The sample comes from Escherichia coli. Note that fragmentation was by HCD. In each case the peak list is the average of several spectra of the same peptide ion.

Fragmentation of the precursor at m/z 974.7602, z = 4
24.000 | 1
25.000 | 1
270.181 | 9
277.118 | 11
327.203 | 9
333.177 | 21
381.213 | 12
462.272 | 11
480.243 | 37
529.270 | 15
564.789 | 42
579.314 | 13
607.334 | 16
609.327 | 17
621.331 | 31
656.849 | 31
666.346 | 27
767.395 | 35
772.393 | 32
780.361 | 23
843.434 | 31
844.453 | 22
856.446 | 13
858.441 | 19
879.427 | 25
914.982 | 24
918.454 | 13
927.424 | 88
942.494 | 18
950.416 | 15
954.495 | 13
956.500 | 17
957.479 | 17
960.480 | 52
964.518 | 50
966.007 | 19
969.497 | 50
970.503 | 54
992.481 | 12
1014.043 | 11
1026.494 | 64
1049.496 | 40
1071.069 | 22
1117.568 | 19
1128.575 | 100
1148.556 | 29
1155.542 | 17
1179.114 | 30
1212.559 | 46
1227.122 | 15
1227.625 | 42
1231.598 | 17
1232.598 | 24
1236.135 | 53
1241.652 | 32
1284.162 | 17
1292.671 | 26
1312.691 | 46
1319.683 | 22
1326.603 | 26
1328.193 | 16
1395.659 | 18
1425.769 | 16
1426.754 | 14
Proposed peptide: FETERPSLPAIALNTDNVVLTAIANDRLHDEVYAK
Chance of being right: 90%
Modifications: none
Formula: C172H275N47O56
Monoisotopic mass: 3895.0116 Da
Backbone bonds with an ion: 16 of 34
Order taken from the database: F1-E2, T3-L8, T15-D16, T21-A22, I23-D30, E31-V32, Y33-K35
Peak annotations: y3 +YAK 381.213 | y5 +EV 609.327 | y13²⁺ 772.393 | y15²⁺ +TA 858.441 | y16²⁺ +L 914.982 | y17²⁺ +V 964.518 | y18²⁺ +V 1014.043 | y19²⁺ +N 1071.069 | y21²⁺ +TD 1179.114 | y22²⁺ +N 1236.135 | y23²⁺ +L 1292.671 | y24²⁺ +A 1328.193 | b2 +FE 277.118 | b8 960.480 | b9²⁺ +P 529.270 | b10 +A 1128.575 | b10²⁺ 564.789 | b11 +I 1241.652 | b11²⁺ 621.331 | b12 +A 1312.691 | b12²⁺ 656.849 | b13 +L 1425.769 | y4-H2O 462.272 | y22-H2O²⁺ 1227.122 | y23-NH3²⁺ 1284.162 | y24-NH3²⁺ 1319.683 | parent-NH3⁴⁺ 970.503 | y22-H2O²⁺+i 1227.625 | b13+i 1426.754